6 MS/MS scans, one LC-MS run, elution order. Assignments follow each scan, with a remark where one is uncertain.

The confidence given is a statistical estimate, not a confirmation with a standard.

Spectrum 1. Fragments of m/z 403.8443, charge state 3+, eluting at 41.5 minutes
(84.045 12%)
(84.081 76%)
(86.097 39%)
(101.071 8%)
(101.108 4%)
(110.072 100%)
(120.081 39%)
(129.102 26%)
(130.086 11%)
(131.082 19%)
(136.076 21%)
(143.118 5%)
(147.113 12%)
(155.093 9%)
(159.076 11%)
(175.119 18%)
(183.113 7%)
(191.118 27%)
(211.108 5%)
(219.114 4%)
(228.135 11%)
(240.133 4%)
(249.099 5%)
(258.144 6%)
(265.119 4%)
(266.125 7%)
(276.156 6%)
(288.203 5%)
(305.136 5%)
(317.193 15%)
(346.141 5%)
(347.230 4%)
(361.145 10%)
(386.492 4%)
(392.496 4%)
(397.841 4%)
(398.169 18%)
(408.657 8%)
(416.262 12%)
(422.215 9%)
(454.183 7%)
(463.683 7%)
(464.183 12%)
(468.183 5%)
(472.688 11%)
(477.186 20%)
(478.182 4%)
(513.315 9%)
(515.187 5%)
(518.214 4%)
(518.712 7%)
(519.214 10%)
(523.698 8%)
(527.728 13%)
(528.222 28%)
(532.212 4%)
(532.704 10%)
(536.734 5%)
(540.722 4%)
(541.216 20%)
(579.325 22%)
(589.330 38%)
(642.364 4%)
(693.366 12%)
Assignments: nothing assigned
Ranked matches: no confident match
Precursor neutral mass: 1208.511 Da

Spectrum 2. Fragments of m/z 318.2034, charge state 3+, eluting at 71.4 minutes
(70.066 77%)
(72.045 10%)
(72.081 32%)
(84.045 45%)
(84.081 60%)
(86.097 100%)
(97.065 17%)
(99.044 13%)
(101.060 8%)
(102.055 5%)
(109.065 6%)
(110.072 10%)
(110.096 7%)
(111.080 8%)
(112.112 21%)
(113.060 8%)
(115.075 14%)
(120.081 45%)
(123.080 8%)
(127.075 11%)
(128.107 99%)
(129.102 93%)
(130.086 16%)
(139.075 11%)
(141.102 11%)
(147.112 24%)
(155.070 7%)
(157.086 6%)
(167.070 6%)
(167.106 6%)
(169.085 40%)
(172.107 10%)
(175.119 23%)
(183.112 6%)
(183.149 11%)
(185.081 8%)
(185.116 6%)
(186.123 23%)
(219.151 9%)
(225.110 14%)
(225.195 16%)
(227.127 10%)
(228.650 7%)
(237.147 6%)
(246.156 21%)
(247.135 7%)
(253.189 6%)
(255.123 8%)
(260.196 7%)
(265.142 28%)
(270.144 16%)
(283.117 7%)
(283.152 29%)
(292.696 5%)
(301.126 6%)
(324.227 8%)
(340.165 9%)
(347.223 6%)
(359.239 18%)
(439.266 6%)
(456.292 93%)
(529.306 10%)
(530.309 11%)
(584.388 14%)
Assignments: nothing assigned
Ranked matches: unidentified
Precursor neutral mass: 951.588 Da

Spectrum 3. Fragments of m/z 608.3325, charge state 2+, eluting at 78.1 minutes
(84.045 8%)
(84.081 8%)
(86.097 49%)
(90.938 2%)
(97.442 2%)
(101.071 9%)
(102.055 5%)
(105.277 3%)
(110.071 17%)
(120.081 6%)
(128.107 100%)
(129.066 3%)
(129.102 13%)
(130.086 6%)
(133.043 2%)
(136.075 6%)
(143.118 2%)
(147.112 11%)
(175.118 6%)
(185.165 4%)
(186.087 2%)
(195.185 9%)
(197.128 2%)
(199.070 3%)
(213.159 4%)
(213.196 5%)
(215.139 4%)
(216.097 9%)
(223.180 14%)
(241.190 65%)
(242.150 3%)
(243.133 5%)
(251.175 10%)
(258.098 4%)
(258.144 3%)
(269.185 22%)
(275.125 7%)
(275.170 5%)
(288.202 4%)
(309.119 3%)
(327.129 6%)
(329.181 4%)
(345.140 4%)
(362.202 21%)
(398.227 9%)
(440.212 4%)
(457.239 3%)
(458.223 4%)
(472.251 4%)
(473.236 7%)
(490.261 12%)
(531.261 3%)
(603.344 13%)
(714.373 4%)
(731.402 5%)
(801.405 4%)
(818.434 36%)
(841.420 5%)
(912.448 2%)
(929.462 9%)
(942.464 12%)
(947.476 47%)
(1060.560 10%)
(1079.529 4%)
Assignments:
- 86.097: imm L/I
- 603.344: y6
- 129.102: y1-H2O
- 490.261: y5
- 147.112: y1
- 101.071: imm Q
- 84.045: imm E-H2O
- 84.081: imm K-NH3
- 473.236: y5-NH3
- 130.086: y1-NH3
- 731.402: y7
- 102.055: imm E
- 243.133: b2
- 215.139: a2
- 472.251: y5-H2O
- 714.373: y7-NH3
Ranked matches:
1) LEELQLANSAK (prob. 85%)
Mass error: -0.2 ppm | Share of listed intensity explained: 24% | Bond coverage: 5 of 10 | Precursor neutral mass: 1214.650 Da | Residues the ladder does not order: L1-E2, E3-L4, A7-A10

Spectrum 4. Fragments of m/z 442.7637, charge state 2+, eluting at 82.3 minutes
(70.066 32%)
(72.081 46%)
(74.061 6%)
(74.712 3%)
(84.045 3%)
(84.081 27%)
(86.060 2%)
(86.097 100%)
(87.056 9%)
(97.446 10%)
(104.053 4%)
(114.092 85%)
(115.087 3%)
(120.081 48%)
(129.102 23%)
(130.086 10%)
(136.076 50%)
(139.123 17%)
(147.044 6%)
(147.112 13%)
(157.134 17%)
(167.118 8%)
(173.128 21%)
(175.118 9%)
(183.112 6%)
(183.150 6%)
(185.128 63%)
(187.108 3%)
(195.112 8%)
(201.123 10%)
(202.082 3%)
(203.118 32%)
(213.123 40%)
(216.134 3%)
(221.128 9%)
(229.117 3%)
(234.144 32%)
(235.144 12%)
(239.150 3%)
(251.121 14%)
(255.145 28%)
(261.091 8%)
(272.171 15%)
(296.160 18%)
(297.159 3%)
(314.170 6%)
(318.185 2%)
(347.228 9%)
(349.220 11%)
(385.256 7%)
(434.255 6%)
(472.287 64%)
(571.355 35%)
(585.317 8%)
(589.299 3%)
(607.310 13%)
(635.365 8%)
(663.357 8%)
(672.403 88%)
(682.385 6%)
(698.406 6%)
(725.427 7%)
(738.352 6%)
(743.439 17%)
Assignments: nothing assigned
Ranked matches: not identified
Precursor neutral mass: 883.513 Da

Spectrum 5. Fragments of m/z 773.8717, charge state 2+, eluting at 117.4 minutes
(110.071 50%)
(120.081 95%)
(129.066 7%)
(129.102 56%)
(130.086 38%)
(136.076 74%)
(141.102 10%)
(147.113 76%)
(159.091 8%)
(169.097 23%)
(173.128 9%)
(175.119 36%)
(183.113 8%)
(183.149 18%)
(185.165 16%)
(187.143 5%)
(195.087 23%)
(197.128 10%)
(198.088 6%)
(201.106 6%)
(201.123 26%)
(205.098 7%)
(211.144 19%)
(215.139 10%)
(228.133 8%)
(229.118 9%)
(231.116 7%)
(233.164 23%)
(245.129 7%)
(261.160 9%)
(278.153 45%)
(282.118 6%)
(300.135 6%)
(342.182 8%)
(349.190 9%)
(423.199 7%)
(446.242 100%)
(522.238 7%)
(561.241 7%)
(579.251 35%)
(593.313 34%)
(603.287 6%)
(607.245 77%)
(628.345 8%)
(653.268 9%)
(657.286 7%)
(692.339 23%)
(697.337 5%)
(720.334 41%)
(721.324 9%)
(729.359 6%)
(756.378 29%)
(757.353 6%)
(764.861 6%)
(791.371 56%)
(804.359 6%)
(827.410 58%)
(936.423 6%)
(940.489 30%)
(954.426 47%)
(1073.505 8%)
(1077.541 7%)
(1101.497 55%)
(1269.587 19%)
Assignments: nothing assigned
Ranked matches: not identified
Precursor neutral mass: 1545.729 Da

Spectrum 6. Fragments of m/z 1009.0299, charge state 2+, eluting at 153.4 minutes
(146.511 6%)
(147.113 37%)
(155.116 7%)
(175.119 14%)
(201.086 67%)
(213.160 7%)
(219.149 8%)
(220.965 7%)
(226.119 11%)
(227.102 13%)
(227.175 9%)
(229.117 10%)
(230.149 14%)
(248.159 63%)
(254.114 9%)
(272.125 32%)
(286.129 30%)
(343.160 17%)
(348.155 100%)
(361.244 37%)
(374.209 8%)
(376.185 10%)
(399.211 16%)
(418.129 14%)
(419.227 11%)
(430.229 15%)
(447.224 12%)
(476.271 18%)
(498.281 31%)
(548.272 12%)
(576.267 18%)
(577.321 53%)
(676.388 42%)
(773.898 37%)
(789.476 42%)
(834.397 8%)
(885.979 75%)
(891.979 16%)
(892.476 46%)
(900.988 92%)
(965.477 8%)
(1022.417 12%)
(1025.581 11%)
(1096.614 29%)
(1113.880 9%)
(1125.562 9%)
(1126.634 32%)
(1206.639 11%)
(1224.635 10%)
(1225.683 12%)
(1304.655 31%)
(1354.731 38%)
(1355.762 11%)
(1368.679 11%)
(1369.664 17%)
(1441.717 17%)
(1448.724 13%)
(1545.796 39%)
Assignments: nothing assigned
Ranked matches: unknown
Precursor neutral mass: 2016.045 Da

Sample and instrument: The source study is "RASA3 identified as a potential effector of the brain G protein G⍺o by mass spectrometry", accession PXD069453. Organism: Mus musculus. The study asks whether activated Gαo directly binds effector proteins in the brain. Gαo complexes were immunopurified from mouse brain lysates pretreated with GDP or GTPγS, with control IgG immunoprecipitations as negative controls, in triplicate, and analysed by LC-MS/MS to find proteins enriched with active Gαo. Conditions of this sample: material: whole brain lysate immunoprecipitate; treatment: anti-Gαo IP, GTPγS; dose: 100 µM nucleotide; extract: gel plug in-gel tryptic digest. Proteolysis was carried out with trypsin. Instrument: Q Exactive Plus, HCD.